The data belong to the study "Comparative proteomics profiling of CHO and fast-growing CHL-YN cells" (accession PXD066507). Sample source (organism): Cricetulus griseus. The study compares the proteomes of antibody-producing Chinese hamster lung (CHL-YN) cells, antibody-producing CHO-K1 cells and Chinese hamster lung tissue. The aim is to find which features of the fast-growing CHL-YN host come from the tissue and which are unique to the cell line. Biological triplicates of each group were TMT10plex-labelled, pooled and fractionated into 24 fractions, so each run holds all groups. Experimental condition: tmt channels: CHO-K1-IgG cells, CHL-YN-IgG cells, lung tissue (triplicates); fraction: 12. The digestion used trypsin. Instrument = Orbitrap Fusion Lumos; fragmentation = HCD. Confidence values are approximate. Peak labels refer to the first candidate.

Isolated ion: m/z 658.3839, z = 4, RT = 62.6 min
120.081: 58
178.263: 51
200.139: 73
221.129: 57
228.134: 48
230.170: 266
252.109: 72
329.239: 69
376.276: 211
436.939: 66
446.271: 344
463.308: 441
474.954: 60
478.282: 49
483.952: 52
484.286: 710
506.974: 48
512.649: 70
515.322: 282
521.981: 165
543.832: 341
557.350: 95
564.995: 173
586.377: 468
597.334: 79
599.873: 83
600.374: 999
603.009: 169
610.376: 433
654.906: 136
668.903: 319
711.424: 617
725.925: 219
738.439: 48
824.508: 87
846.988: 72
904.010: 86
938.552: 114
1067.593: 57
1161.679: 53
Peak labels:
376.276  y1 +K[TMT6plex]
463.308  y2 +S
610.376  y3 +F
711.424  y4 +T
824.508  y5 +I
938.552  y6 +N
1067.593  y7 +E
329.239  b1 +[TMT6plex]-V
557.350  b3 +ID
515.322  b5++ +K[TMT6plex]N[Deamidated]
543.832  b6++ +G
600.374  b7++ +I
668.903  b8++ +H
446.271  b8+++
725.925  b9++ +N
484.286  b9+++
521.981  b10+++ +L
846.988  b11++ +E
564.995  b11+++
904.010  b12++ +N
603.009  b12+++
200.139  NL-CO internal
228.134  NL internal
252.109  HN internal
586.377  IDK[TMT6plex] internal
120.081  F immonium
230.170  cleaved tag
Likeliest peptide: [TMT6plex]-VIDK[TMT6plex]N[Deamidated]GIHNLENITFSK[TMT6plex] [0.99]
Molecular formula: C110[13C]12H199N26[15N]3O34 | Precursor error: +0.6 ppm | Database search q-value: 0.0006 | Protein match: Proteasome subunit beta (Psmb2, G3H9V0) | Protein's organism: Cricetulus griseus | Precursor neutral mass: 2629.506 Da | Order not fixed by the main ion series: I2-D3, K4-N5